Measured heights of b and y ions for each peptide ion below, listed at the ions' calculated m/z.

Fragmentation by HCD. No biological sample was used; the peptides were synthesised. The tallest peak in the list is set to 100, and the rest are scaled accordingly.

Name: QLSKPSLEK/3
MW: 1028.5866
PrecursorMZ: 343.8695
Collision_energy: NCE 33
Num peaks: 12
147.113 43 y_1
242.150 1 b_2
276.155 30 y_2
287.166 16 y_5^2
351.213 4 y_6^2
389.239 21 y_3
394.729 4 y_7^2
442.248 4 b_8^2
476.271 45 y_4
573.324 100 y_5
701.419 4 y_6
788.451 5 y_7

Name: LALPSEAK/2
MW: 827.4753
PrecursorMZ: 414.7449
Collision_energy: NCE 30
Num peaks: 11
147.113 12 y_1
185.128 57 b_2
218.150 12 y_2
266.142 13 y_5^2
298.213 3 b_3
322.684 8 y_6^2
347.193 5 y_3
434.225 11 y_4
531.277 100 y_5
644.361 38 y_6
715.398 26 y_7

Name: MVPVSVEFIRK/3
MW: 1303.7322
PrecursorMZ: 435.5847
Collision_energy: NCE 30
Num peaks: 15
147.113 10 y_1
231.116 23 b_2
282.187 5 y_4^2
303.214 5 y_2
396.242 2 y_6^2
416.298 7 y_3
439.758 26 y_7^2
489.293 16 y_8^2
537.819 73 y_9^2
563.366 22 y_4
587.353 6 y_10^2
692.409 27 y_5
791.477 15 y_6
878.509 100 y_7
977.578 19 y_8

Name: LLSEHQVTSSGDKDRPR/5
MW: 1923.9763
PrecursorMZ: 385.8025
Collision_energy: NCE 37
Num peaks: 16
175.119 61 y_1
214.640 34 y_3^2
227.175 5 b_2
272.172 49 y_2
336.201 100 y_5^2
393.714 7 y_6^2
422.225 25 y_7^2
428.273 38 y_3
465.741 33 y_8^2
494.918 5 y_13^3
509.257 44 y_9^2
543.300 7 y_4
559.781 24 y_10^2
609.315 14 y_11^2
671.395 10 y_5
827.413 4 b_15^2

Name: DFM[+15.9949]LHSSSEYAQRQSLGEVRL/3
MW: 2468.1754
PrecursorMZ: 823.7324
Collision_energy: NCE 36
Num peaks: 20
132.102 5 y_1
263.103 27 b_2
288.203 3 y_2
387.271 37 y_3
410.138 38 b_3
529.309 3 y_9^2
573.336 8 y_5
593.339 3 y_10^2
628.857 4 y_11^2
660.281 5 b_5
686.420 4 y_6
710.389 20 y_12^2
773.452 4 y_7
774.910 5 y_13^2
818.426 13 y_14^2
861.942 44 y_15^2
901.510 9 y_8
905.458 100 y_16^2
973.988 80 y_17^2
1030.530 22 y_18^2

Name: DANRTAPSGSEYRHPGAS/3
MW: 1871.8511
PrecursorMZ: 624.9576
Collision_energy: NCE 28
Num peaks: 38
106.050 1 y_1
177.087 2 y_2
187.071 1 b_2
234.108 1 y_3
279.635 1 b_5^2
315.154 2 b_6^2
331.161 67 y_4
363.680 2 b_7^2
394.196 7 y_7^2
407.196 1 b_8^2
435.707 1 b_9^2
457.215 2 b_4
458.717 2 y_8^2
468.220 2 y_5
479.223 1 b_10^2
502.233 2 y_9^2
530.744 3 y_10^2
543.744 1 b_11^2
558.263 1 b_5
622.786 9 y_12^2
624.321 10 y_6
629.300 12 b_6
658.305 1 y_13^2
703.326 19 b_13^2
708.829 1 y_14^2
771.856 100 b_14^2
787.385 4 y_7
813.385 2 b_8
843.901 1 y_16^2
848.893 2 b_16^2
870.406 3 b_9
884.411 2 b_17^2
916.427 2 y_8
957.438 1 b_10
1003.459 1 y_9
1060.481 1 y_10
1086.481 3 b_11
1147.513 1 y_11

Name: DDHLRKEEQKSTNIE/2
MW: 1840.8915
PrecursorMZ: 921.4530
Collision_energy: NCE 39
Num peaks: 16
148.060 15 y_1
261.145 27 y_2
368.120 100 b_3
481.204 23 b_4
512.246 12 b_8^2
576.276 23 b_9^2
637.305 37 b_5
640.323 65 b_10^2
683.839 16 b_11^2
734.363 33 b_12^2
765.400 24 b_6
791.384 23 b_13^2
894.443 32 b_7
1023.485 52 b_8
1151.544 40 b_9
1279.639 20 b_10

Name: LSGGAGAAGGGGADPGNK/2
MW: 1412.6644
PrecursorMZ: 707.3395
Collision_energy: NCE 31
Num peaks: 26
147.113 3 y_1
201.123 4 b_2
261.156 3 y_2
315.166 1 b_4
318.177 2 y_3
386.203 5 b_5
415.230 100 y_4
443.225 3 b_6
514.262 7 b_7
530.257 4 y_5
585.299 5 b_8
607.281 4 y_16^2
642.321 3 b_9
650.797 3 y_17^2
658.315 3 y_7
715.337 6 y_8
772.358 10 y_9
829.380 38 y_10
900.417 32 y_11
971.454 9 y_12
999.449 17 b_14
1028.476 21 y_13
1099.513 5 y_14
1156.534 2 y_15
1213.556 4 y_16
1300.588 2 y_17

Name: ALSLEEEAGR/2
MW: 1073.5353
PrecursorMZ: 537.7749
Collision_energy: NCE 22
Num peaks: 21
175.119 2 y_1
185.128 89 b_2
232.140 12 y_2
272.160 37 b_3
303.178 13 y_3
345.656 4 y_6^2
385.245 9 b_4
402.198 7 y_7^2
432.220 17 y_4
445.714 58 y_8^2
502.256 14 y_9^2
514.287 10 b_5
561.263 43 y_5
643.330 3 b_6
690.305 62 y_6
772.372 2 b_7
803.389 23 y_7
843.409 2 b_8
890.421 100 y_8
900.431 1 b_9
1003.505 1 y_9

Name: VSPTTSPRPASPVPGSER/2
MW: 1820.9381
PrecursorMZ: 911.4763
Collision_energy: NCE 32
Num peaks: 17
175.119 100 y_1
545.268 61 y_5
625.336 35 y_12^2
668.852 23 y_13^2
719.376 16 y_14^2
741.389 18 y_7
818.426 46 y_16^2
826.442 38 b_8
828.421 16 y_8
861.942 15 y_17^2
994.532 12 b_10
996.511 86 y_10
1081.564 10 b_11
1178.616 18 b_12
1249.665 30 y_12
1277.685 88 b_13
1647.834 46 b_17